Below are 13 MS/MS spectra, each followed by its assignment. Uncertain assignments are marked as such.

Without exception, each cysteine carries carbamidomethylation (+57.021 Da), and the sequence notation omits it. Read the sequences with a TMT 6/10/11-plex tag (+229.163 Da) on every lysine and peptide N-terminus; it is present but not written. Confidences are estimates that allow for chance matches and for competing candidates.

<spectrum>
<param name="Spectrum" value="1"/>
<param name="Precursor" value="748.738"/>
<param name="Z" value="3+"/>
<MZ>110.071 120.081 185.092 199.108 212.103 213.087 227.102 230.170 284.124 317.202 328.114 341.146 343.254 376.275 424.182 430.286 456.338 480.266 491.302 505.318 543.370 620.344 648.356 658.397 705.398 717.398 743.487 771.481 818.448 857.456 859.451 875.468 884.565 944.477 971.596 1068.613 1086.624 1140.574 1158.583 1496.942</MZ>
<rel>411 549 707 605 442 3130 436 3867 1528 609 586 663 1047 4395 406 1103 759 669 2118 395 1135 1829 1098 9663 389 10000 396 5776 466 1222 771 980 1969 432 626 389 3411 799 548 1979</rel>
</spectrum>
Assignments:
| m/z | ion |
|---|---|
| 376.275 | y1 +K |
| 491.302 | y2 +D |
| 620.344 | y3 +E |
| 717.398 | y4 +P |
| 818.448 | y5 +T |
| 875.468 | y6 +G |
| 1158.583 | y9 +PDA |
| 317.202 | b1 +S |
| 430.286 | b2 +L |
| 543.370 | b3 +L |
| 658.397 | b4 +D |
| 771.481 | b5 +I |
| 884.565 | b6 +I |
| 971.596 | b7 +S |
| 1086.624 | b8 +D |
| 857.456 | y6-H2O |
| 1140.574 | y9-H2O |
| 1068.613 | b8-H2O |
| 743.487 | a5 |
| 185.092 | internal-DP-CO |
| 199.108 | internal-TP |
| 213.087 | internal-DP |
| 227.102 | internal-PE |
| 284.124 | internal-PDA |
| 328.114 | internal-DPD |
| 341.146 | internal-PDAG |
| 230.170 | intact tag |
Peptide: SLLDIISDPDAGTPEDK
Certainty: 99%
PTMs: only the fixed ones; Monoisotopic mass: 2243.1939 Da; Cleavages seen: 14 of 16

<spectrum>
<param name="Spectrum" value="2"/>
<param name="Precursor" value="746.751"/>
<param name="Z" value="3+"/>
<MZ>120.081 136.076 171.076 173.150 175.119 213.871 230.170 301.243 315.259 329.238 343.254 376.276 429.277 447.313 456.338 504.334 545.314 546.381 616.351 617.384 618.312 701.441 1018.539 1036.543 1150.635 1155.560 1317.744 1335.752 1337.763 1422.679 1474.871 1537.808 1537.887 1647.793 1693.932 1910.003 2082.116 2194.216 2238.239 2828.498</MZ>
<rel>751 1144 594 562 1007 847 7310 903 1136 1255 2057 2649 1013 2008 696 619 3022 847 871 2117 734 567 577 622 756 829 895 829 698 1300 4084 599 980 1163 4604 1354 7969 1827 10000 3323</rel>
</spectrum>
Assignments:
| m/z | ion |
|---|---|
| 376.276 | y1 +K |
| 447.313 | y2 +A |
| 546.381 | y3 +V |
| 1693.932 | y13 |
| 1910.003 | y15 +TD |
| 329.238 | b1 +V |
| 545.314 | b3 +TD |
| 616.351 | b4 +A |
| 301.243 | a1 |
| 2238.239 | precursor |
| 136.076 | imm Y |
| 230.170 | intact tag |
Peptide: VTDAPTYTTRDELVAK
Certainty: 90%
PTMs: only the fixed ones; Monoisotopic mass: 2237.2309 Da; Cleavages seen: 6 of 15

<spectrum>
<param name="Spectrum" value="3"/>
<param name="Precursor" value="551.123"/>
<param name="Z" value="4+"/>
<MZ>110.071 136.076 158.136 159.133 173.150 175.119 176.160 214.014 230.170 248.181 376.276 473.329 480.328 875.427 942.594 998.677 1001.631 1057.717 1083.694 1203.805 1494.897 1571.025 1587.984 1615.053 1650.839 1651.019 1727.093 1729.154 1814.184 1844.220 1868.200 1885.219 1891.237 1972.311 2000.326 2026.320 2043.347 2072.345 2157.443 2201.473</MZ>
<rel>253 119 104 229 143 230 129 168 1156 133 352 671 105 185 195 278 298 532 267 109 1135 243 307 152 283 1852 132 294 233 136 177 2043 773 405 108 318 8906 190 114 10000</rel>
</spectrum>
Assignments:
| m/z | ion |
|---|---|
| 376.276 | y1 +K |
| 473.329 | y2 +P |
| 998.677 | y5 +PAK |
| 1615.053 | y9 |
| 1203.805 | b5 |
| 1729.154 | b8 +PAK |
| 2201.473 | precursor |
| 230.170 | intact tag |
Peptide: KATKSPAKPK
Certainty: 90%
PTMs: only the fixed ones; Monoisotopic mass: 2200.4645 Da; Cleavages seen: 4 of 9

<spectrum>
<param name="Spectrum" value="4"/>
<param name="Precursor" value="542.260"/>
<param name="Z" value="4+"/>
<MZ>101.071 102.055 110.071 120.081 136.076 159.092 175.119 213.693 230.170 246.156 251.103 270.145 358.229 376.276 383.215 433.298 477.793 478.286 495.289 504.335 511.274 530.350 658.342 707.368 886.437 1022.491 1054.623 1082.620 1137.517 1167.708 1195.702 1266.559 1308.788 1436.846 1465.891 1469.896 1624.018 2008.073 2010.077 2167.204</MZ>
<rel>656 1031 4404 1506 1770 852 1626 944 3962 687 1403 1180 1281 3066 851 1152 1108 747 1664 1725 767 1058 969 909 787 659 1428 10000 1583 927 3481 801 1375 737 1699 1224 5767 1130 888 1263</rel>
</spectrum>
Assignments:
| m/z | ion |
|---|---|
| 175.119 | y1 +R |
| 246.156 | y2 +A |
| 383.215 | y3 +H |
| 511.274 | y4 +Q |
| 658.342 | y5 +F |
| 358.229 | b1 +Q |
| 495.289 | b2 +H |
| 707.368 | b4 +PD |
| 1022.491 | b6 +WE |
| 1137.517 | b7 +D |
| 1266.559 | b8 +E |
| 101.071 | imm Q |
| 102.055 | imm E |
| 110.071 | imm H |
| 120.081 | imm F |
| 159.092 | imm W |
| 230.170 | intact tag |
Peptide: QHPDWEDEELFQHAR
Certainty: 99%
PTMs: only the fixed ones; Monoisotopic mass: 2165.0129 Da; Cleavages seen: 11 of 14

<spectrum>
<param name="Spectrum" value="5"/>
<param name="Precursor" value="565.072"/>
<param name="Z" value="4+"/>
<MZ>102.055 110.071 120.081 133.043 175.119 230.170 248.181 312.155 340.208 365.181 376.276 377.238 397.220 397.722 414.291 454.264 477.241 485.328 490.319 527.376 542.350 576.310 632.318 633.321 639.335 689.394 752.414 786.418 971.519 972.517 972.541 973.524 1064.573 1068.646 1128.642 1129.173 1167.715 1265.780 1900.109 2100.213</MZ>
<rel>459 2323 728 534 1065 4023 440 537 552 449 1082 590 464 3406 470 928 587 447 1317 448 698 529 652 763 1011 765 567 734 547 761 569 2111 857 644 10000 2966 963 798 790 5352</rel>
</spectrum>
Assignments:
| m/z | ion |
|---|---|
| 376.276 | y1 +K |
| 1068.646 | y5 |
| 1167.715 | y6 +V |
| 485.328 | b3 +VVG |
| 133.043 | imm C(cam) |
| 230.170 | intact tag |
Peptide: VVGCSCVVVKDYGK
Certainty: 90%
PTMs: only the fixed ones; Monoisotopic mass: 2256.2579 Da; Cleavages seen: 4 of 13

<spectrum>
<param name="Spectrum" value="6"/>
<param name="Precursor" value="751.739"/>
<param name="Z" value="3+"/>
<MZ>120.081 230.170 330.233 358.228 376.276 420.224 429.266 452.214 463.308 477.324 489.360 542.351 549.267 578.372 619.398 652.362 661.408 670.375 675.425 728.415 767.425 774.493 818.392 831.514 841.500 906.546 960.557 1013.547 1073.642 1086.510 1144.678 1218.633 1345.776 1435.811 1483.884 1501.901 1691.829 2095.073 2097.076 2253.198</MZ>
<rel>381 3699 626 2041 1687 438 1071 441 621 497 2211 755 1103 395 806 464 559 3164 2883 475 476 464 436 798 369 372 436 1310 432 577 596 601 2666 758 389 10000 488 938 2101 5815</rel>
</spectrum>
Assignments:
| m/z | ion |
|---|---|
| 376.276 | y1 +K |
| 463.308 | y2 +S |
| 619.398 | y4 +GV |
| 906.546 | y7 +SSL |
| 1435.811 | y11 |
| 818.392 | b5 |
| 1691.829 | b13 |
| 358.228 | y5-NH3^2 |
| 1086.510 | b7-NH3 |
| 2253.198 | precursor |
| 230.170 | intact tag |
Peptide: CAEIDREMISSLGVSK
Certainty: 90%
PTMs: only the fixed ones; Monoisotopic mass: 2252.1910 Da; Cleavages seen: 6 of 15

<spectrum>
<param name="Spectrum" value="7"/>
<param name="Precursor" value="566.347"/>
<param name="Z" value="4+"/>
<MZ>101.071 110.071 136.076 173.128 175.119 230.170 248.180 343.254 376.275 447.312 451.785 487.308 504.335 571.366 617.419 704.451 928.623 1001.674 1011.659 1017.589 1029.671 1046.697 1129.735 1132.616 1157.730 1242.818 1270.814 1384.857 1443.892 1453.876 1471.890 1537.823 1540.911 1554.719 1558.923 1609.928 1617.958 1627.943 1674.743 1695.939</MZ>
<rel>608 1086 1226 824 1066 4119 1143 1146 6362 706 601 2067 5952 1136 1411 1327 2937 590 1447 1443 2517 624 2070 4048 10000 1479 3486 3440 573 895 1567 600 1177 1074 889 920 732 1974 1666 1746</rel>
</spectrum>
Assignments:
| m/z | ion |
|---|---|
| 376.275 | y1 +K |
| 504.335 | y2 +Q |
| 617.419 | y3 +L |
| 704.451 | y4 +S |
| 343.254 | b1 +I |
| 571.366 | b3 +ID |
| 928.623 | b4 +K |
| 1029.671 | b5 +T |
| 1157.730 | b6 +Q |
| 1270.814 | b7 +L |
| 1384.857 | b8 +N |
| 1471.890 | b9 +S |
| 1558.923 | b10 +S |
| 487.308 | y2-NH3 |
| 1011.659 | b5-H2O |
| 1453.876 | b9-H2O |
| 1540.911 | b10-H2O |
| 1627.943 | b11-H2O |
| 1001.674 | a5 |
| 1129.735 | a6 |
| 1242.818 | a7 |
| 1443.892 | a9 |
| 101.071 | imm Q |
| 230.170 | intact tag |
Peptide: IIDKTQLNSSSLQK
Certainty: 99%
PTMs: only the fixed ones; Monoisotopic mass: 2261.3563 Da; Cleavages seen: 12 of 13

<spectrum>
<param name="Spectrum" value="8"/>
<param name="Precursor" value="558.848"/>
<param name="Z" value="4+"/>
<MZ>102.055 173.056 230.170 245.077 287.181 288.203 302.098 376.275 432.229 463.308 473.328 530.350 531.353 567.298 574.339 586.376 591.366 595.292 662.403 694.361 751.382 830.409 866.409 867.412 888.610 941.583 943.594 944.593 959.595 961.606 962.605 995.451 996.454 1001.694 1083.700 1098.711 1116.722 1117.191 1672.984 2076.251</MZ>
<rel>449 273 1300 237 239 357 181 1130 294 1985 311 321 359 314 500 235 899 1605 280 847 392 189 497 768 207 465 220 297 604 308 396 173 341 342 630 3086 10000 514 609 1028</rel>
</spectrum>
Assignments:
| m/z | ion |
|---|---|
| 376.275 | y1 +K |
| 1672.984 | b10 |
| 102.055 | imm E |
| 230.170 | intact tag |
Peptide: TKSEKPAGADLAK
Certainty: 60%
Alternative assignments: LLRYLIHLRFQSSK [10%]

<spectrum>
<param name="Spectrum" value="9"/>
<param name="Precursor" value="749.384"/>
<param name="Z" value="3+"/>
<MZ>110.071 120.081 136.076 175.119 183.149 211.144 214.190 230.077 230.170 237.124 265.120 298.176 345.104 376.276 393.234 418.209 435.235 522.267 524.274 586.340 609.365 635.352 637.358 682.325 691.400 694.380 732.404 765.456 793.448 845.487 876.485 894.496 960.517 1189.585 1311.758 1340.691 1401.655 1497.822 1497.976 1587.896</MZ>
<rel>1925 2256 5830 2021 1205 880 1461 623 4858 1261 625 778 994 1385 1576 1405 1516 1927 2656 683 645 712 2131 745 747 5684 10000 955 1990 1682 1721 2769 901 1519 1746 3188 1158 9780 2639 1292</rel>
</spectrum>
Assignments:
| m/z | ion |
|---|---|
| 175.119 | y1 +R |
| 435.235 | y3 +PY |
| 522.267 | y4 +S |
| 635.352 | y5 +L |
| 732.404 | y6 +P |
| 845.487 | y7 +I |
| 960.517 | y8 +D |
| 1189.585 | y11 +GGD |
| 393.234 | b1 +Y |
| 524.274 | b2 +M |
| 637.358 | b3 +I |
| 694.380 | b4 +G |
| 793.448 | b5 +V |
| 894.496 | b6 +T |
| 1401.655 | b11 |
| 418.209 | y3-NH3 |
| 876.485 | b6-H2O |
| 609.365 | a3 |
| 765.456 | a5 |
| 183.149 | internal-IP-CO |
| 211.144 | internal-IP |
| 230.077 | internal-GGD |
| 237.124 | internal-TY-CO |
| 265.120 | internal-TY |
| 298.176 | internal-PLS |
| 345.104 | internal-GGDD |
| 136.076 | imm Y |
| 230.170 | intact tag |
Peptide: YMIGVTYGGDDIPLSPYR
Certainty: 99%
PTMs: only the fixed ones; Monoisotopic mass: 2245.1292 Da; Cleavages seen: 14 of 17

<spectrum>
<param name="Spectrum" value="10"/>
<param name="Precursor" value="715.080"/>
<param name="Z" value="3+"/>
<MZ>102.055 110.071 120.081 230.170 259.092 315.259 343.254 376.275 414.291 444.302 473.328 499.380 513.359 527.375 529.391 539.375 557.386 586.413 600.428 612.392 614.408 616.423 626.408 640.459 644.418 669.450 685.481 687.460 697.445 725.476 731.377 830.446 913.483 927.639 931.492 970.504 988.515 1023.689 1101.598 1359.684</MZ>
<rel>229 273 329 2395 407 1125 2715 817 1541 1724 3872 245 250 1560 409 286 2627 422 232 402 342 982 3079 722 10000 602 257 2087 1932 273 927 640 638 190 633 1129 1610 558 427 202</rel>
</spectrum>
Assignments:
| m/z | ion |
|---|---|
| 376.275 | y1 +K |
| 473.328 | y2 +P |
| 586.413 | y3 +I |
| 685.481 | y4 +V |
| 731.377 | b5 |
| 830.446 | b6 +V |
| 931.492 | b7 +T |
| 988.515 | b8 +G |
| 1101.598 | b9 +I |
| 1359.684 | b11 +EE |
| 913.483 | b7-H2O |
| 970.504 | b8-H2O |
| 102.055 | imm E |
| 230.170 | intact tag |
Peptide: VEGTDVTGIEEVVIPK
Certainty: 99%
PTMs: only the fixed ones; Monoisotopic mass: 2142.2189 Da; Cleavages seen: 10 of 15

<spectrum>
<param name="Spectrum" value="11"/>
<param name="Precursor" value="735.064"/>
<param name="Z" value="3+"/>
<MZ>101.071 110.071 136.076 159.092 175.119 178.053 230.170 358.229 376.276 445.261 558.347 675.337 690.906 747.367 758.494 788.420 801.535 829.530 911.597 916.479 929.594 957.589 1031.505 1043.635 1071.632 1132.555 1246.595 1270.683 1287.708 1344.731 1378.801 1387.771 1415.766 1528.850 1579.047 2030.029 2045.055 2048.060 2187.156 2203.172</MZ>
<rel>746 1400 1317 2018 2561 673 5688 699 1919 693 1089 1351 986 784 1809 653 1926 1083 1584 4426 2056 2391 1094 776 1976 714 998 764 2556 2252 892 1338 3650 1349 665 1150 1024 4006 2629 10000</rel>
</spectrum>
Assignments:
| m/z | ion |
|---|---|
| 175.119 | y1 +R |
| 675.337 | y4 +WQW |
| 788.420 | y5 +I |
| 916.479 | y7 +GA |
| 1031.505 | y8 +D |
| 1132.555 | y9 +T |
| 1246.595 | y10 +N |
| 758.494 | b3 +KGN |
| 829.530 | b4 +A |
| 957.589 | b5 +Q |
| 1071.632 | b6 +N |
| 1287.708 | b8 +TD |
| 1344.731 | b9 +G |
| 1415.766 | b10 +A |
| 1528.850 | b11 +I |
| 1270.683 | b8-NH3 |
| 801.535 | a4 |
| 929.594 | a5 |
| 1043.635 | a6 |
| 1387.771 | a10 |
| 2203.172 | precursor |
| 101.071 | imm Q |
| 159.092 | imm W |
| 230.170 | intact tag |
Peptide: KGNAQNTDGAIWQWR
Certainty: 99%
PTMs: only the fixed ones; Monoisotopic mass: 2202.1700 Da; Cleavages seen: 10 of 14

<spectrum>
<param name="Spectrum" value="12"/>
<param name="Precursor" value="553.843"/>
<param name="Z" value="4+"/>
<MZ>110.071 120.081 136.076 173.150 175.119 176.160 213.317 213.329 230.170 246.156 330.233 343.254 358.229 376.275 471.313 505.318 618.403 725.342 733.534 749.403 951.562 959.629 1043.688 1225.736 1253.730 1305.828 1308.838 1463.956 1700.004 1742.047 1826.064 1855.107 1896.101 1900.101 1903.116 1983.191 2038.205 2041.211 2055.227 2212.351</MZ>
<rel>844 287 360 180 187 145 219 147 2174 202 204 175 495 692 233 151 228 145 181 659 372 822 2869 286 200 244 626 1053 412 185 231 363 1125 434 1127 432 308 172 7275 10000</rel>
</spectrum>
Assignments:
| m/z | ion |
|---|---|
| 376.275 | y1 +K |
| 733.534 | y2 +K |
| 959.629 | y4 +PE |
| 1463.956 | y6 +KF |
| 1742.047 | y8 +YD |
| 358.229 | b1 +Q |
| 471.313 | b2 +I |
| 749.403 | b4 +YD |
| 1253.730 | b6 +KF |
| 330.233 | a1 |
| 1225.736 | a6 |
| 2212.351 | precursor |
| 120.081 | imm F |
| 136.076 | imm Y |
| 230.170 | intact tag |
Peptide: QIYDKFPEKK
Certainty: 99%
PTMs: only the fixed ones; Monoisotopic mass: 2211.3439 Da; Cleavages seen: 6 of 9

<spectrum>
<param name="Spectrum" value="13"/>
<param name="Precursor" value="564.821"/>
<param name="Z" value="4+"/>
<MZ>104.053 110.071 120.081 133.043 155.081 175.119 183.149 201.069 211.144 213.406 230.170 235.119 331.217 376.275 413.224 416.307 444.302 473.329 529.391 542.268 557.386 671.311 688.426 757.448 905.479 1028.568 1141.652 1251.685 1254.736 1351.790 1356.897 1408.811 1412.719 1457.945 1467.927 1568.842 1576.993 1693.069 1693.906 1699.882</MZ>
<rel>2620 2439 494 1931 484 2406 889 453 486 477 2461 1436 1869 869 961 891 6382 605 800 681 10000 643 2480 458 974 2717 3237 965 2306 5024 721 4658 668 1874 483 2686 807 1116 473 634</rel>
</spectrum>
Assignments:
| m/z | ion |
|---|---|
| 175.119 | y1 +R |
| 413.224 | y3 +TH |
| 542.268 | y4 +E |
| 671.311 | y5 +E |
| 1028.568 | y6 +K |
| 1141.652 | y7 +I |
| 1254.736 | y8 +L |
| 1351.790 | y9 +P |
| 1408.811 | y10 +G |
| 1568.842 | y11 +C |
| 1699.882 | y12 +M |
| 331.217 | b1 +T |
| 444.302 | b2 +I |
| 557.386 | b3 +L |
| 688.426 | b4 +M |
| 905.479 | b6 +CG |
| 416.307 | a2 |
| 529.391 | a3 |
| 155.081 | internal-GP |
| 183.149 | internal-PL-CO |
| 211.144 | internal-PL |
| 104.053 | imm M |
| 110.071 | imm H |
| 133.043 | imm C(cam) |
| 230.170 | intact tag |
Peptide: TILMCGPLIKEETHR
Certainty: 99%
PTMs: only the fixed ones; Monoisotopic mass: 2255.2536 Da; Cleavages seen: 13 of 14

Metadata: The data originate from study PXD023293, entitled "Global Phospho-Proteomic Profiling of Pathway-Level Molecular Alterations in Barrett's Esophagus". Organism of origin: Homo sapiens. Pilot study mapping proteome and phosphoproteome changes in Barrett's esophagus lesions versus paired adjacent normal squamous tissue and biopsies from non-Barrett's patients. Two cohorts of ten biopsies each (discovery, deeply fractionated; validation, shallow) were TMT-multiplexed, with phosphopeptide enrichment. For digestion, trypsin was used. Acquired on Q Exactive HF-X. Fragment peaks have been charge-reduced to 1+ wherever their charge could be determined.